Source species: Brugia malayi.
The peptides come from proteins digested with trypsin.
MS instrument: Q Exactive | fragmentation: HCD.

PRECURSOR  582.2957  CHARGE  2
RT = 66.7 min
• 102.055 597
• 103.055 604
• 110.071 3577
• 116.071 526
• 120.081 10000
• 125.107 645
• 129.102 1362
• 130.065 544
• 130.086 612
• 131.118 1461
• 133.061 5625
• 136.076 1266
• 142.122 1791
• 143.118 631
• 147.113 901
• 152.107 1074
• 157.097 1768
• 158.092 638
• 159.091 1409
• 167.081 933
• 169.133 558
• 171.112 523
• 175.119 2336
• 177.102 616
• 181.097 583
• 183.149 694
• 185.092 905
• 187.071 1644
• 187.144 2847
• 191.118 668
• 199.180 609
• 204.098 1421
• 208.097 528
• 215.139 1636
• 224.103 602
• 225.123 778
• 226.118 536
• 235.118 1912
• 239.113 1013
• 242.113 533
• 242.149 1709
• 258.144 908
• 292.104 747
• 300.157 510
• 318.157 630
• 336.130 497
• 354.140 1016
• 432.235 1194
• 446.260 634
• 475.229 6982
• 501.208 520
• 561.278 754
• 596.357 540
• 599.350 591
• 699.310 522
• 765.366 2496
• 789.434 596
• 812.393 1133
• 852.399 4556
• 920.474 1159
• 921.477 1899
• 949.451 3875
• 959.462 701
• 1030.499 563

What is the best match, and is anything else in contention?
LTPSGFEWAR (confidence 99%)

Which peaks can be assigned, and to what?
102.055 (immonium E) | 120.081 (immonium F) | 157.097 (internal-PS-CO) | 158.092 (y1-NH3) | 159.091 (immonium W) | 167.081 (internal-PS-H2O) | 175.119 (y1) | 185.092 (internal-PS) | 187.144 (a2) | 215.139 (b2) | 224.103 (internal-PSG-H2O) | 242.113 (internal-PSG) | 432.235 (y3) | 475.229 (y8²⁺) | 561.278 (y4) | 765.366 (y6) | 852.399 (y7) | 949.451 (y8)

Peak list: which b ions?
b2.

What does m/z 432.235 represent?
What appears at m/z 432.235 is y3, namely the last 3 residues (WAR), charge 1+.

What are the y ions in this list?
y1, y3, y4, y6, y7 and y8.

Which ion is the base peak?
The peak at m/z 120.081 is the ion immonium F, which here means the immonium ion of phenylalanine.